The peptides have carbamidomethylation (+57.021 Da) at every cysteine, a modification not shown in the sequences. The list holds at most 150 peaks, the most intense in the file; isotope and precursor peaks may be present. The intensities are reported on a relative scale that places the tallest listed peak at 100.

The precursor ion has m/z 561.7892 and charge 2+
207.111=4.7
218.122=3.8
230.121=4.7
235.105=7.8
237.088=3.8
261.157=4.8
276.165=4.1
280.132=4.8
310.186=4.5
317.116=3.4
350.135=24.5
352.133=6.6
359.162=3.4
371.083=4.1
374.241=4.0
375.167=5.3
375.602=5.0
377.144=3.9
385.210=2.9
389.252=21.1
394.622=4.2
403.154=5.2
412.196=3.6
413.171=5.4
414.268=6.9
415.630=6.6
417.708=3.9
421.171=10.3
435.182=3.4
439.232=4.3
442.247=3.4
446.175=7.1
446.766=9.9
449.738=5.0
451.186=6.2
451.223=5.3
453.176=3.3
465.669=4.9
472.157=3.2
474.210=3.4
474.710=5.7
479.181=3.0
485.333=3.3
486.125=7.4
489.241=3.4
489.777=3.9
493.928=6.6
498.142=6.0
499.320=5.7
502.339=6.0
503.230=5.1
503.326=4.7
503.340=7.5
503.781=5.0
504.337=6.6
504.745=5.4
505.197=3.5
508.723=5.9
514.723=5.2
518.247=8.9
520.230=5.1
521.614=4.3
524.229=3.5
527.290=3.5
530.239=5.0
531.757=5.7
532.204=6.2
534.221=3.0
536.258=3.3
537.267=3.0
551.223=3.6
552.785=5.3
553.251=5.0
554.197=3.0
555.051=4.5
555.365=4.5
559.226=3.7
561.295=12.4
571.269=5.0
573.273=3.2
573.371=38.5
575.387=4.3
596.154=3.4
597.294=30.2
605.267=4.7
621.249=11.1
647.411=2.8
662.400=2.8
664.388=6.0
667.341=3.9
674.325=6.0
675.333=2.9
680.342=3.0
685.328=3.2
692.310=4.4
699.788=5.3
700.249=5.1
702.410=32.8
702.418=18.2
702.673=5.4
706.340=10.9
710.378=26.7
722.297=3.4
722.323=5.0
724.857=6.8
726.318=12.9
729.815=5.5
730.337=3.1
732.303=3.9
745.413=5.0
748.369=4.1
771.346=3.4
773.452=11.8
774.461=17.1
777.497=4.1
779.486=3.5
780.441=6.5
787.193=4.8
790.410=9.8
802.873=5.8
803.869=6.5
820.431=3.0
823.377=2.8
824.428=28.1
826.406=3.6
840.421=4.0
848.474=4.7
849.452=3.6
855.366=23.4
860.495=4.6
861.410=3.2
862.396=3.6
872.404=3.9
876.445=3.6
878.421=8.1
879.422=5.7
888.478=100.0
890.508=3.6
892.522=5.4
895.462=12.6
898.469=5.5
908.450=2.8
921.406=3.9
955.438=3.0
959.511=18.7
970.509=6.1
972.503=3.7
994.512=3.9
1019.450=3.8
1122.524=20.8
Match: YADAEALLTR (fairly confident)
Modifications: none; Elemental formula: C49H79N13O17; Theoretical neutral mass: 1121.5717 Da; Mass error: -7.0 ppm; Cleavages seen: 8 of 9; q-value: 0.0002; Order not fixed by the main ion series: T9-R10
Marked peaks:
m/z 207.111: a2
m/z 235.105: b2
m/z 276.165: y2
m/z 350.135: b3
m/z 385.210: AEAL internal
m/z 389.252: y3
m/z 403.154: b4-H2O
m/z 421.171: b4
m/z 502.339: y4
m/z 532.204: b5-H2O
m/z 552.785: precursor-H2O++
m/z 555.365: y5-H2O
m/z 573.371: y5
m/z 621.249: b6
m/z 702.418: y6
m/z 773.452: y7
m/z 888.478: y8
m/z 959.511: y9
Looks chimeric with: DLANLSATYR, charge 2, m/z 562.28; its peaks: y3 439.232, y6 710.378, y7 824.428, y8 895.462

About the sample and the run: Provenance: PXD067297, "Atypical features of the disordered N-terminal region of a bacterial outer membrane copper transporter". Sample organism: Caulobacter vibrioides NA1000. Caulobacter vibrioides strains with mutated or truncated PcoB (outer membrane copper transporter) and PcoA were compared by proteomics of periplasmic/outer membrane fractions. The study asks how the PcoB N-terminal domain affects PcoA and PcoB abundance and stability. The sample: strain: NA1000; medium: PYE. The protease used was trypsin. Instrument used: timsTOF Pro.